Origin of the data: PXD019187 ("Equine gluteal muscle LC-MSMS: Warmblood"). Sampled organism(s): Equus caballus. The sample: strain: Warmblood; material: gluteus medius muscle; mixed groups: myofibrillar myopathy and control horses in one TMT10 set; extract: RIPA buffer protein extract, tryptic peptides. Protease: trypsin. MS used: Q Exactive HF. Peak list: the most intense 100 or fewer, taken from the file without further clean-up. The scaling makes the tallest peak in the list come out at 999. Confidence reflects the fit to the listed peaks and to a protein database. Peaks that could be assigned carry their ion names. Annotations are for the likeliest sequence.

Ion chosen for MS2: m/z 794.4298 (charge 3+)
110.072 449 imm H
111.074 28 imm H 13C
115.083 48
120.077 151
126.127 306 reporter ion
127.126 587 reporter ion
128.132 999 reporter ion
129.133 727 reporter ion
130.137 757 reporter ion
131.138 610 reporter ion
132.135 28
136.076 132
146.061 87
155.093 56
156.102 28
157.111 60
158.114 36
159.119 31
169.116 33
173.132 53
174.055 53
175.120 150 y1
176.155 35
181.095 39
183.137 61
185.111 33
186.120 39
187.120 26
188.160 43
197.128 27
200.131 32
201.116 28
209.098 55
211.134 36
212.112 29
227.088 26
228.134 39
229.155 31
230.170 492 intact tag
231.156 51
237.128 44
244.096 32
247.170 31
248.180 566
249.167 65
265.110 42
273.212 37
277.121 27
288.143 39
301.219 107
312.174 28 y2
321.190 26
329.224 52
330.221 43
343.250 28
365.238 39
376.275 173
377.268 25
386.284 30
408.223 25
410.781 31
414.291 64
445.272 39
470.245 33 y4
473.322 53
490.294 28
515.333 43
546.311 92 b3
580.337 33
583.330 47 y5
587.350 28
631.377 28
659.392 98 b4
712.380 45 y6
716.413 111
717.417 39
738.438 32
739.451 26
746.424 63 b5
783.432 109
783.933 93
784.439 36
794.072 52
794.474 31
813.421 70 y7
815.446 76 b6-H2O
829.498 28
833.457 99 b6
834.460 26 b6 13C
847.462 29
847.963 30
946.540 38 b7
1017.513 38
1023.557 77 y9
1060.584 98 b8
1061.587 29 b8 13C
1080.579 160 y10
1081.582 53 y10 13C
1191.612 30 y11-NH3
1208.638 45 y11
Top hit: [TMT6plex]-SQTISSLNLQGPLTEISAHR
Conf.: 99%
Modified residues: a TMT 6/10/11-plex tag on the N-terminus | Elemental formula: C99[13C]4H174N29[15N]O34 | Theoretical neutral mass: 2380.2913 Da | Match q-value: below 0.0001 | Source protein: Microtubule-associated protein (MAP4, A0A3Q2LJQ0) | Observed mass: 2380.268 Da